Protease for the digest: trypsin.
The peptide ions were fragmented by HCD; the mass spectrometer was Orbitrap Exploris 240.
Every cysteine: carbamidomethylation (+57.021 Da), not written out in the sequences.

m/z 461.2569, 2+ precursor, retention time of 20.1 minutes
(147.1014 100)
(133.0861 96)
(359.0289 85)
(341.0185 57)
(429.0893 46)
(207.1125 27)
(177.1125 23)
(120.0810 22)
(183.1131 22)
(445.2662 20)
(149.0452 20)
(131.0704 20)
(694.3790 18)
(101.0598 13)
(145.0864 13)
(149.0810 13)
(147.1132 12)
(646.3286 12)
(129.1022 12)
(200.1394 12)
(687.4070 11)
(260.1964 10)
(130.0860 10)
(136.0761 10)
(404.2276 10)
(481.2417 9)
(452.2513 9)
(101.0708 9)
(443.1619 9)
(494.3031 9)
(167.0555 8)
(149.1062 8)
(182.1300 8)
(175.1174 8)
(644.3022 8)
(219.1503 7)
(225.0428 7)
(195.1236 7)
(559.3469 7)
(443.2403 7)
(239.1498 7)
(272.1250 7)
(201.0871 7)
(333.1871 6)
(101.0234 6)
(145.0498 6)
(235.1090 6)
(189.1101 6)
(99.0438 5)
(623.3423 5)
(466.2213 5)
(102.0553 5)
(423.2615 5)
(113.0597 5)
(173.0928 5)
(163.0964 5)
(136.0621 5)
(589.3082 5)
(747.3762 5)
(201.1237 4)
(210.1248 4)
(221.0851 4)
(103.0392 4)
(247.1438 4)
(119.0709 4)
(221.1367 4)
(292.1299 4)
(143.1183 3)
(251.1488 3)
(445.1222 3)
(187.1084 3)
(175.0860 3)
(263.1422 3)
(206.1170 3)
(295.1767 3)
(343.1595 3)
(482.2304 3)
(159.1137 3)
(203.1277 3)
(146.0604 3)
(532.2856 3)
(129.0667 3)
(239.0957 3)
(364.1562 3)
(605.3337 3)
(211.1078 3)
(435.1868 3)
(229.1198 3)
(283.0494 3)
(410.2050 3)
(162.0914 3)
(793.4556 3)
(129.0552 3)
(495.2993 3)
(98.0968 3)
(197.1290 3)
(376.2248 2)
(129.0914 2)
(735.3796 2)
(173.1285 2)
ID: QVAEAYLK
Conf.: very likely, 90%
Modifications: none | Molecular formula: C42H68N10O13 | Calculated monoisotopic mass: 920.4967 Da | Intensity explained: 15% | Backbone bonds with an ion: 7 of 7 | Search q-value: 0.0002 | Measured neutral mass: 920.499 Da
Assigned peaks:
694.3790  y(6)+
147.1132  y(1)+
129.1022  y(1)-H2O+
200.1394  a(2)+
260.1964  y(2)+
130.0860  y(1)-NH3+
136.0761  immonium Y
481.2417  b(5)-H2O+
452.2513  prec-H2O++
101.0708  a(1)+
494.3031  y(4)+
644.3022  b(6)-H2O+
623.3423  y(5)+
102.0553  immonium E
423.2615  y(3)+
210.1248  b(2)-H2O+
482.2304  b(5)-NH3+
605.3337  y(5)-H2O+
211.1078  b(2)-NH3+
410.2050  b(4)-H2O+
793.4556  y(7)+